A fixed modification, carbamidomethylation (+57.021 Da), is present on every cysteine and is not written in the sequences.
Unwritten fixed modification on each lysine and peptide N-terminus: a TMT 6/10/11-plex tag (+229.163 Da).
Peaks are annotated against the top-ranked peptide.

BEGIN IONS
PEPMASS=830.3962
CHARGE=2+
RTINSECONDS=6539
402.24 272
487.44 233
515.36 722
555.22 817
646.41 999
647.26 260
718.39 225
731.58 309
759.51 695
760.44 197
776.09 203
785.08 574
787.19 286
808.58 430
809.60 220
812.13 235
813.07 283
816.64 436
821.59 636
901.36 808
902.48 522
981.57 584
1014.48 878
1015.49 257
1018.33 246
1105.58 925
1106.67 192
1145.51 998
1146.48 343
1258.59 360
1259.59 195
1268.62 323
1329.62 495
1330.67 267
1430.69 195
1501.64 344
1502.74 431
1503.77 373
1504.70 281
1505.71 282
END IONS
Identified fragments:
y4	555.22
y7	901.36
y8	1014.48
y9	1145.51
y10	1258.59
y11	1329.62
b2	402.24
b3	515.36
b4	646.41
b5	759.51
b6	816.64
b8	1105.58
b9	1268.62
a3	487.44
parent-H2O++	821.59
b4 13C	647.26
b5 13C	760.44
y7 13C	902.48
y8 13C	1015.49
b8 13C	1106.67
y9 13C	1146.48
y10 13C	1259.59
y11 13C	1330.67
Best hit: TALMLGCEYGCR (prob. 0.99)
PTMs: only the fixed ones | Elemental formula: C66[13C]4H115N18[15N]O21S3 | Mass error: -0.2 ppm | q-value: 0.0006 | Neutral mass: 1658.778 Da | Order not shown by the fragments: C7-E8, G10-R12

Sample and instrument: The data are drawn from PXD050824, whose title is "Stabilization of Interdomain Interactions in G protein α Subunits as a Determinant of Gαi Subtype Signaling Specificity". Source organism: Homo sapiens. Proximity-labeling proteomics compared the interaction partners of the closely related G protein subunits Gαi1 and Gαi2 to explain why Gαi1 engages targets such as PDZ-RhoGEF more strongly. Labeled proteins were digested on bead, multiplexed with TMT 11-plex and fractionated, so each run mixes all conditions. Proteolysis was carried out with trypsin. Tandem mass spectra were obtained on Orbitrap Fusion by means of CID fragmentation. The fragment scans are low resolution (about ±0.5 m/z).